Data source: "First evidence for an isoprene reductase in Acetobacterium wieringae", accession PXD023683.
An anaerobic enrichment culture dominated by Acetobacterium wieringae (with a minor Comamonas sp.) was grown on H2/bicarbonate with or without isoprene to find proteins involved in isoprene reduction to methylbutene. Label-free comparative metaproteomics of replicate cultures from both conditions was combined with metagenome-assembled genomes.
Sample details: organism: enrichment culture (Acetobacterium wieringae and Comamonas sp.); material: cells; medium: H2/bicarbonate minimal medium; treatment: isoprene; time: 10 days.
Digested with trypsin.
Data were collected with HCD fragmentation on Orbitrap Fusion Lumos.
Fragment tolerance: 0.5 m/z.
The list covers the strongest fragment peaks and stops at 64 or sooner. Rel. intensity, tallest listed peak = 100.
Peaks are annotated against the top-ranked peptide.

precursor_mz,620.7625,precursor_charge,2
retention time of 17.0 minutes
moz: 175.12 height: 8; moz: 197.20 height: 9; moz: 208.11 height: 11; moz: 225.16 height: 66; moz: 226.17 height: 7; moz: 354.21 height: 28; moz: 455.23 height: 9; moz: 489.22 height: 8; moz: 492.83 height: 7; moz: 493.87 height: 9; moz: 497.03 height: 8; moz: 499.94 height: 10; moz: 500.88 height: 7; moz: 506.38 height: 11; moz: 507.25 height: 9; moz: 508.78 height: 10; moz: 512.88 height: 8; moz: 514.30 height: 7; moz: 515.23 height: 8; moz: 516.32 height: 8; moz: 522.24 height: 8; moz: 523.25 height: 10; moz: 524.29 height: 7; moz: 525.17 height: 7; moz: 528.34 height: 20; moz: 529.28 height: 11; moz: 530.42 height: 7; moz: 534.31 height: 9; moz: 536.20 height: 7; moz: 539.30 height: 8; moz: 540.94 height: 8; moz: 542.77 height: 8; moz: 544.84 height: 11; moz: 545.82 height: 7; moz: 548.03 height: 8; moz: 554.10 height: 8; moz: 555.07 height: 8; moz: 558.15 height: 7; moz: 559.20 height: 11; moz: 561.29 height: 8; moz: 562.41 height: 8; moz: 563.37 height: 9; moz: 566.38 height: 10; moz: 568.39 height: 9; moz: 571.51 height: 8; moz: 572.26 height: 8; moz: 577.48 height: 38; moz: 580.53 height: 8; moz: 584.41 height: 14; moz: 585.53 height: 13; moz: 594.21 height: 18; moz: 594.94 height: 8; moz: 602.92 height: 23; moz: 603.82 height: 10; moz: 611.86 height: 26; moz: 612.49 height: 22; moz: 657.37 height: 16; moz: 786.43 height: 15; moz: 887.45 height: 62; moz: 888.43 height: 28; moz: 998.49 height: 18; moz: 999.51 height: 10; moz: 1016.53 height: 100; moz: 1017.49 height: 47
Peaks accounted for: [(175.12, "y1"), (528.34, "y4"), (657.37, "y5"), (786.43, "y6"), (887.45, "y7"), (1016.53, "y8"), (508.78, "y8++"), (577.48, "y9++"), (225.16, "b2"), (354.21, "b3"), (455.23, "b4"), (584.41, "b5"), (998.49, "y8-H2O"), (566.38, "b5-H2O"), (197.20, "a2"), (611.86, "prec-H2O++"), (888.43, "y7 M+1"), (1017.49, "y8 M+1")]
Leading candidate: SHETEEHSER
Confidence: firm, 99%
Alternative assignments: none in contention
Monoisotopic mass: 1239.5116 Da
Precursor mass error: -0.9 ppm
Matched intensity: 55%
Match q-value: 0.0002
Residues whose order the peaks leave open: H7-E9